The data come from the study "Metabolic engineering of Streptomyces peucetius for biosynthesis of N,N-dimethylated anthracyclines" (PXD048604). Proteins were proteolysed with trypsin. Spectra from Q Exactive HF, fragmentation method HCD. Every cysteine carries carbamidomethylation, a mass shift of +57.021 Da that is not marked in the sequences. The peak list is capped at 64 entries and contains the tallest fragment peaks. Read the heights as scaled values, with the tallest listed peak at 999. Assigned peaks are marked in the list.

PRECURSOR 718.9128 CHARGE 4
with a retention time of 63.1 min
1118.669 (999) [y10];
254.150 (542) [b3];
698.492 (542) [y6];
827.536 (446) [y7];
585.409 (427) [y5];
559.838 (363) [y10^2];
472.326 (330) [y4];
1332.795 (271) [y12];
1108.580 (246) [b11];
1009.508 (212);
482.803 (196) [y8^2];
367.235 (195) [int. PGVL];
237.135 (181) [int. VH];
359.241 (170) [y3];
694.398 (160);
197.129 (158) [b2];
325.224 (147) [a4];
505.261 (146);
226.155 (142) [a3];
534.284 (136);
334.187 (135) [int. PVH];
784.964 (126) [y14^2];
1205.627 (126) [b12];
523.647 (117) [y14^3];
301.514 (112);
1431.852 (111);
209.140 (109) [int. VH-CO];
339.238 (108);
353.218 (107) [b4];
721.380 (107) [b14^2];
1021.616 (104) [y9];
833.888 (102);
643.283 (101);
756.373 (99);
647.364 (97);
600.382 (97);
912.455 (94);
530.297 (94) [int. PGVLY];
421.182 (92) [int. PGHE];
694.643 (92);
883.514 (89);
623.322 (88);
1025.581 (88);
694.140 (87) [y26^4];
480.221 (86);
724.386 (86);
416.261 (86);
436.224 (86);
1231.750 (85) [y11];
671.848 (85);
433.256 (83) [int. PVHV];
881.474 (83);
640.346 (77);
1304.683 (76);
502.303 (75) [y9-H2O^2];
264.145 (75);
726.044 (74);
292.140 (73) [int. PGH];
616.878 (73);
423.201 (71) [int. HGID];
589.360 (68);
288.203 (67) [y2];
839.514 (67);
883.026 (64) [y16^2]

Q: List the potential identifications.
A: VPGVLYGHGIDPVHVTLPGHELLLALR, 0.99